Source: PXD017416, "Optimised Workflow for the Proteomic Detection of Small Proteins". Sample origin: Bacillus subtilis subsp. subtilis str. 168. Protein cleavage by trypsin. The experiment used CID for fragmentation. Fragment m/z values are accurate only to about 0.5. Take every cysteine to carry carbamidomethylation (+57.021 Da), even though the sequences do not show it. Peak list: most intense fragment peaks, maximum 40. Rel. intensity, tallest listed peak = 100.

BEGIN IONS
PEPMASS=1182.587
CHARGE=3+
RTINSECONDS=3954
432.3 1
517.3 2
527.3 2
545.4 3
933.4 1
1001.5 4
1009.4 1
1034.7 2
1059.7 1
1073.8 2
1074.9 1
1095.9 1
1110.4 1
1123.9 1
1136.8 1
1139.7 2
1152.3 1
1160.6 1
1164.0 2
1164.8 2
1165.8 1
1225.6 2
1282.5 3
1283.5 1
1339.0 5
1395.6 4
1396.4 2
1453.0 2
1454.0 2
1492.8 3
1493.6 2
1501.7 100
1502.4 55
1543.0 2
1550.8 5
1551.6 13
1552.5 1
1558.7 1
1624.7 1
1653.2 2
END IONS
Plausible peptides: {"IGAGFVPDILNTEVYDEIFPVKNEEAFEYAR": "90%"}
Modifications: none; Monoisotopic mass: 3544.7402 Da; Cleavages seen: 5 of 30; Source protein: Cysteine synthase (cysK, P37887); Protein positions: 224-254; Measured neutral mass: 3544.739 Da
Identified fragments: 517.3: a6, 545.4: b6, 1001.5: y25^3, 1282.5: y21^2, 1339.0: y22^2, 1453.0: y24^2, 1501.7: y25^2, 1550.8: y26^2